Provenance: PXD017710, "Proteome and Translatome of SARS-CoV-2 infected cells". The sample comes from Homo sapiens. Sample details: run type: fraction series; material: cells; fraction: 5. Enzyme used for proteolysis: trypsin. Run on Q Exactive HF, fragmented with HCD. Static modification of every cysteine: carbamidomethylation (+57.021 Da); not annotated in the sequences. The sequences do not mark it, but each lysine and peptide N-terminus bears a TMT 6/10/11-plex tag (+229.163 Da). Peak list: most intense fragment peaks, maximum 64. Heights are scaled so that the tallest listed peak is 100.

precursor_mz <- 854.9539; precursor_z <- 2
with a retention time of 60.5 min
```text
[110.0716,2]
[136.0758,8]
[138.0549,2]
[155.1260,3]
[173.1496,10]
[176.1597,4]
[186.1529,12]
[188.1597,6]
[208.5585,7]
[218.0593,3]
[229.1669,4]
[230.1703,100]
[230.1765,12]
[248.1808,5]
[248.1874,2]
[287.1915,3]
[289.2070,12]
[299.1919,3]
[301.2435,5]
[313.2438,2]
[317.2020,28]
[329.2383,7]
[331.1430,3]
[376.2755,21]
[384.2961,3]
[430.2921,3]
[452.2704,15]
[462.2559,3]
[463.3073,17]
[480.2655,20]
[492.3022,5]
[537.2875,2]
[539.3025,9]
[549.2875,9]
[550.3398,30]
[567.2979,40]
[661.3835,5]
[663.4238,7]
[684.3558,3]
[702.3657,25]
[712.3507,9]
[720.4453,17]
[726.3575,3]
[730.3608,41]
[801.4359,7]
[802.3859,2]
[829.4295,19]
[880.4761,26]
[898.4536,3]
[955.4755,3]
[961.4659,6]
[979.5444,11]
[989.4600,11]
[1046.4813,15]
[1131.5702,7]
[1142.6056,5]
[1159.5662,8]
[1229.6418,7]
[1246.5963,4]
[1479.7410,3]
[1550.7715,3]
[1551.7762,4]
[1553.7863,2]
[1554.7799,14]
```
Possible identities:
1. SYSYVCGISSK, 0.99
Modified residues: only the fixed ones; Error: +1.5 ppm; Intensity explained: 79%; Bond coverage: 10 of 10; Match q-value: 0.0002; Protein match: GMP synthase [glutamine-hydrolyzing] (GMPS, P49915); Species: Homo sapiens; Neutral mass: 1707.893 Da
Fragment assignments:
m/z 136.08: imm. Y
m/z 218.06: CG internal
m/z 230.17: cleaved tag
m/z 289.21: a1
m/z 317.20: b1
m/z 331.14: CGI internal
m/z 376.28: y1
m/z 452.27: a2
m/z 462.26: b2-H2O
m/z 463.31: y2
m/z 480.27: b2
m/z 539.30: a3
m/z 549.29: b3-H2O
m/z 550.34: y3
m/z 567.30: b3
m/z 663.42: y4
m/z 702.37: a4
m/z 712.35: b4-H2O
m/z 720.45: y5
m/z 730.36: b4
m/z 801.44: a5
m/z 829.43: b5
m/z 880.48: y6
m/z 961.47: a6
m/z 979.54: y7
m/z 989.46: b6
m/z 1046.48: b7
m/z 1131.57: a8
m/z 1142.61: y8
m/z 1159.57: b8
m/z 1229.64: y9
m/z 1246.60: b9